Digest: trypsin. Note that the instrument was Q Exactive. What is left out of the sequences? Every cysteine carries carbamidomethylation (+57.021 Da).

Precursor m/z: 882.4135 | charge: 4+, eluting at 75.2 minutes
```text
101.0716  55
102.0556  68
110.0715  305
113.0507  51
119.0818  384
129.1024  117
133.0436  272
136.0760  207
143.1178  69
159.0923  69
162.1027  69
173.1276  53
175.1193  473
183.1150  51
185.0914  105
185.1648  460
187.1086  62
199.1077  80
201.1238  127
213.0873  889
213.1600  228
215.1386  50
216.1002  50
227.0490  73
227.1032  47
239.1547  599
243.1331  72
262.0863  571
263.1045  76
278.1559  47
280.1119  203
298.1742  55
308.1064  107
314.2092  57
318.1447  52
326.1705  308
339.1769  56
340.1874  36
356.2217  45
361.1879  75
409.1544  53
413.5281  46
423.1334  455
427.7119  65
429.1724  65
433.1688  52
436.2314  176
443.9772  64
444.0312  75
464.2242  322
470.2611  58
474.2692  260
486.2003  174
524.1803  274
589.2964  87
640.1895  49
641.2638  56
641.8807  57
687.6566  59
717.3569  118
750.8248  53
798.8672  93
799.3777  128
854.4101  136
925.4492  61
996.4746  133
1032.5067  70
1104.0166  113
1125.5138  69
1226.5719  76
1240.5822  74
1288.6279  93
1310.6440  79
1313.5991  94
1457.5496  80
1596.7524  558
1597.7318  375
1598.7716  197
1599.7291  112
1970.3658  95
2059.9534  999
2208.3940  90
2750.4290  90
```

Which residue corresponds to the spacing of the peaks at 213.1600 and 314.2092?
Subtraction gives 101.0492, which matches the residue mass of threonine (T) (101.0477).

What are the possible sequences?
IVTCFDVPDICFPTAGHPWSTEAAHQDIADR (confidence 0.99)

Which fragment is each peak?
- 101.0716: imm Q
- 102.0556: imm E
- 110.0715: imm H
- 133.0436: imm C(cam)
- 159.0923: imm W
- 175.1193: y(1)+
- 185.1648: a(2)+
- 213.1600: b(2)+
- 314.2092: b(3)+
- 326.1705: int PDI
- 361.1879: y(3)+
- 409.1544: int TCF
- 423.1334: int CFD
- 427.7119: y(7)++
- 464.2242: int PTAGH
- 474.2692: y(4)+
- 486.2003: int PDIC
- 524.1803: int TCFD
- 589.2964: y(5)+
- 717.3569: y(6)+
- 798.8672: y(14)++
- 854.4101: y(7)+
- 925.4492: y(8)+
- 996.4746: y(9)+
- 1104.0166: y(20)++
- 1125.5138: y(10)+
- 1226.5719: y(11)+
- 1240.5822: y(22)++
- 1313.5991: y(12)+
- 1596.7524: y(14)+
- 2059.9534: y(19)+